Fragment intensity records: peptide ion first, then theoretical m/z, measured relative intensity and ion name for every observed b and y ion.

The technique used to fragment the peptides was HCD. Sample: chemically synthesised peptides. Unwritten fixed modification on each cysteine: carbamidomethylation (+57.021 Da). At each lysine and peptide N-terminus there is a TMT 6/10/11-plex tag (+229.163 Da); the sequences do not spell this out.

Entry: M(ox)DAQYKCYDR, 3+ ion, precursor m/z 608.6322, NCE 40
175.119 (100)[y_1] 290.146 (4)[y_2] 377.206 (2)[b_1]
453.209 (6)[y_3] 485.753 (4)[y_5^2] 492.233 (8)[b_2]
567.284 (7)[y_6^2] 606.328 (3)[b_6^2] 613.240 (8)[y_4]
631.313 (3)[y_7^2] 666.832 (47)[y_8^2] 691.328 (3)[b_4]
724.346 (26)[y_9^2] 825.389 (1)[b_9^2] 970.498 (3)[y_5]
1133.561 (4)[y_6] 1261.620 (2)[y_7] 1332.657 (1)[y_8]
1447.684 (14)[y_9]

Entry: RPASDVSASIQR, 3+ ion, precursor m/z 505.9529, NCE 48
175.119 (63)[y_1] 193.639 (4)[b_1^2] 277.684 (3)[b_3^2]
303.178 (7)[y_2] 321.200 (5)[b_4^2] 378.714 (100)[b_5^2]
386.271 (9)[b_1] 416.262 (5)[y_3] 428.248 (10)[b_6^2]
471.764 (31)[b_7^2] 503.294 (14)[y_4] 507.283 (12)[b_8^2]
550.799 (6)[b_9^2] 574.331 (9)[y_5] 641.393 (3)[b_4]
661.363 (20)[y_6] 756.420 (15)[b_5] 760.431 (9)[y_7]
875.458 (2)[y_8] 942.521 (3)[b_7] 1013.558 (3)[b_8]
1100.590 (3)[b_9] 1130.580 (5)[y_11]

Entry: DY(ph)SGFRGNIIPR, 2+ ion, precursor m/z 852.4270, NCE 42
175.119 (65)[y_1] 272.172 (100)[y_2] 345.197 (60)[b_1]
385.256 (23)[y_3] 498.340 (13)[y_4] 518.229 (12)[b_6^2]
558.817 (6)[y_10^2] 588.227 (13)[b_2] 603.761 (27)[b_8^2]
612.383 (10)[y_5] 660.303 (11)[b_9^2] 669.404 (43)[y_6]
675.259 (8)[b_3] 680.332 (30)[y_11^2] 716.845 (13)[b_10^2]
732.280 (16)[b_4] 765.371 (9)[b_11^2] 879.349 (18)[b_5]
1206.514 (7)[b_8] 1432.682 (7)[b_10]

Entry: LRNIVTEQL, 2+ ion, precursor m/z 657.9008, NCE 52
132.102 (76)[y_1] 260.160 (3)[y_2] 343.254 (100)[b_1]
363.745 (55)[b_4^2] 413.279 (17)[b_5^2] 463.803 (7)[b_6^2]
499.355 (48)[b_2] 613.398 (66)[b_3] 726.482 (34)[b_4]
825.551 (10)[b_5]

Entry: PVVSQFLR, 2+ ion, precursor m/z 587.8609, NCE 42
175.119 (100)[y_1] 288.203 (10)[y_2] 327.223 (2)[b_1]
426.291 (48)[b_2] 435.271 (7)[y_3] 525.360 (37)[b_3]
563.330 (5)[y_4] 612.392 (22)[b_4] 650.362 (13)[y_5]
740.450 (34)[b_5] 749.430 (12)[y_6] 848.499 (7)[y_7]
887.519 (13)[b_6]

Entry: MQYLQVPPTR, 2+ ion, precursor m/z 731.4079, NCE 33
175.119 (47)[y_1] 361.211 (49)[b_1] 373.219 (6)[y_3]
470.272 (100)[y_4] 489.269 (38)[b_2] 569.341 (19)[y_5]
652.333 (33)[b_3] 697.399 (20)[y_6] 765.417 (32)[b_4]
810.483 (20)[y_7] 893.475 (89)[b_5] 973.547 (24)[y_8]
992.544 (77)[b_6] 1101.605 (30)[y_9] 1287.697 (6)[b_9]

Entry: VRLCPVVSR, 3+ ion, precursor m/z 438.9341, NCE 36
175.119 (49)[y_1] 243.174 (24)[b_2^2] 262.151 (12)[y_2]
279.174 (14)[y_5^2] 299.716 (5)[b_3^2] 329.239 (10)[b_1]
359.189 (2)[y_6^2] 361.219 (37)[y_3] 379.731 (27)[b_4^2]
428.257 (19)[b_5^2] 460.288 (24)[y_4] 477.791 (58)[b_6^2]
485.340 (2)[b_2] 493.782 (5)[y_8^2] 527.326 (27)[b_7^2]
557.341 (100)[y_5] 570.842 (19)[b_8^2] 598.424 (9)[b_3]
717.371 (16)[y_6] 758.454 (2)[b_4] 830.455 (14)[y_7]
954.576 (9)[b_6]

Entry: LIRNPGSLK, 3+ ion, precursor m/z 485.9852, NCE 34
245.184 (2)[y_2^2] 306.723 (84)[b_3^2] 343.254 (23)[b_1]
363.745 (100)[b_4^2] 365.737 (53)[y_5^2] 376.276 (84)[y_1]
412.271 (5)[b_5^2] 422.758 (2)[y_6^2] 440.782 (12)[b_6^2]
456.338 (21)[b_2] 484.298 (19)[b_7^2] 489.360 (47)[y_2]
500.809 (7)[y_7^2] 540.840 (9)[b_8^2] 557.351 (23)[y_8^2]
576.392 (40)[y_3] 612.439 (7)[b_3] 633.413 (33)[y_4]
726.482 (5)[b_4] 730.466 (53)[y_5] 844.509 (9)[y_6]

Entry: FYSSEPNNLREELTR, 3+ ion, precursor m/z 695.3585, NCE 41
175.119 (100)[y_1] 276.167 (12)[y_2] 377.239 (59)[b_1]
389.251 (32)[y_3] 402.222 (5)[y_6^2] 458.764 (4)[y_7^2]
515.786 (4)[y_8^2] 518.293 (29)[y_4] 540.302 (39)[b_2]
572.807 (5)[y_9^2] 621.333 (71)[y_10^2] 627.334 (47)[b_3]
647.336 (35)[y_5] 714.366 (44)[b_4] 719.370 (7)[b_10^2]
729.371 (5)[y_12^2] 772.887 (9)[y_13^2] 783.891 (5)[b_11^2]
843.409 (72)[b_5] 848.412 (16)[b_12^2] 854.418 (16)[y_14^2]
904.954 (4)[b_13^2] 916.521 (3)[y_7] 955.478 (12)[b_14^2]
1054.504 (5)[b_7] 1241.660 (4)[y_10]

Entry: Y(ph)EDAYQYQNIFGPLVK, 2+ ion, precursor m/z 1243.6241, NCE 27
376.276 (100)[y_1] 473.200 (8)[b_1] 475.344 (23)[y_2]
588.428 (2)[y_3] 602.242 (11)[b_2] 685.481 (39)[y_4]
717.269 (56)[b_3] 742.502 (77)[y_5] 788.307 (16)[b_4]
889.571 (63)[y_6] 951.370 (25)[b_5] 1002.655 (18)[y_7]
1079.428 (28)[b_6] 1116.698 (23)[y_8] 1370.550 (18)[b_8]
1407.820 (20)[y_10] 1484.593 (14)[b_9] 1535.878 (12)[y_11]
1597.677 (29)[b_10] 1698.942 (6)[y_12] 1744.746 (23)[b_11]
1769.979 (19)[y_13] 1801.767 (11)[b_12] 1885.006 (4)[y_14]

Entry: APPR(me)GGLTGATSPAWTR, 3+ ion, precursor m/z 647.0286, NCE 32
175.119 (45)[y_1] 276.167 (7)[y_2] 301.207 (44)[b_1]
315.672 (5)[y_5^2] 333.218 (20)[b_4^2] 361.729 (6)[b_5^2]
398.260 (10)[b_2] 446.782 (4)[b_7^2] 462.246 (6)[y_3]
497.306 (7)[b_8^2] 525.817 (6)[b_9^2] 561.335 (15)[b_10^2]
611.859 (18)[b_11^2] 630.336 (34)[y_5] 655.375 (55)[b_12^2]
717.368 (21)[y_6] 739.420 (100)[b_14^2] 819.939 (71)[y_16^2]
832.460 (20)[b_15^2] 882.983 (19)[b_16^2] 889.453 (11)[y_8]
946.474 (26)[y_9] 1047.522 (12)[y_10] 1274.649 (9)[y_13]

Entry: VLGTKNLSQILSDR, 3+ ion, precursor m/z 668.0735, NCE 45
175.119 (100)[y_1] 290.146 (8)[y_2] 329.239 (58)[b_1]
377.178 (10)[y_3] 442.323 (21)[b_2] 479.328 (14)[b_5^2]
490.262 (11)[y_4] 499.344 (13)[b_3] 536.350 (35)[b_6^2]
592.892 (13)[b_7^2] 600.392 (8)[b_4] 603.346 (8)[y_5]
636.408 (18)[b_8^2] 700.437 (19)[b_9^2] 731.405 (6)[y_6]
752.438 (1)[y_11^2] 756.979 (2)[b_10^2] 780.949 (4)[y_12^2]
818.437 (11)[y_7] 837.491 (6)[y_13^2] 914.551 (5)[b_13^2]
931.521 (7)[y_8] 1045.564 (6)[y_9] 1402.822 (1)[y_10]

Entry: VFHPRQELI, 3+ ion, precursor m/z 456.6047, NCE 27
132.102 (25)[y_1] 245.186 (4)[y_2] 307.187 (14)[b_3^2]
329.239 (4)[b_1] 378.224 (7)[y_6^2] 433.764 (4)[b_5^2]
446.754 (1)[y_7^2] 476.307 (28)[b_2] 497.793 (3)[b_6^2]
562.314 (100)[b_7^2] 613.366 (9)[b_3] 618.856 (74)[b_8^2]
658.388 (1)[y_5] 755.441 (23)[y_6]